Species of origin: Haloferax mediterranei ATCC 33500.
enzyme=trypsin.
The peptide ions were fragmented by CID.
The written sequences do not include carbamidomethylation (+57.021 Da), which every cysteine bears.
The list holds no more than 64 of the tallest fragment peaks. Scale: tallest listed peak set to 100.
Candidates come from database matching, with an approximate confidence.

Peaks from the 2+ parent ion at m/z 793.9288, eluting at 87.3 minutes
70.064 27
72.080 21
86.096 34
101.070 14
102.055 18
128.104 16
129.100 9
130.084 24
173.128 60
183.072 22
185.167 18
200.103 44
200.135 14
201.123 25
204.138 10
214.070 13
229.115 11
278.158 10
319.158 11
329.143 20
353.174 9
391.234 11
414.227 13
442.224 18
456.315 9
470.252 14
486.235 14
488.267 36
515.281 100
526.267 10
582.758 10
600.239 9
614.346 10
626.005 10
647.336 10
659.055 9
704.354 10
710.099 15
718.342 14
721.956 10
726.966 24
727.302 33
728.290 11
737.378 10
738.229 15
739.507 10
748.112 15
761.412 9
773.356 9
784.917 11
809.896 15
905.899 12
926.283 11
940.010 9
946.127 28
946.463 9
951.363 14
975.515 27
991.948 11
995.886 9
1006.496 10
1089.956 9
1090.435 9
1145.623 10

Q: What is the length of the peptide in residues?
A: Residue count: 15.

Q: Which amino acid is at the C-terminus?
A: Lysine, K.

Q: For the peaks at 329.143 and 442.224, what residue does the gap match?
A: Gap of 113.081 observed, consistent with residue mass 113.084 for leucine or isoleucine (L/I).

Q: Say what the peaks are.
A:
| m/z | ion |
|---|---|
| 204.138 | y2 |
| 319.158 | y3 |
| 515.281 | y5 |
| 614.346 | y6 |
| 761.412 | y7 |
| 975.515 | y9 |
| 488.267 | y9++ |
| 1145.623 | y11 |
| 200.103 | b2 |
| 329.143 | b3 |
| 442.224 | b4 |
| 129.100 | y1-H2O |
| 130.084 | y1-NH3 |
| 784.917 | precursor-H2O++ |
| 70.064 | Imm-P |
| 72.080 | Imm-V |
| 86.096 | Imm-L/I |
| 101.070 | Imm-Q |
| 102.055 | Imm-E |

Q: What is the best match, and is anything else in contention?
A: AQELGLDVFVPVDGK
P(correct): 0.99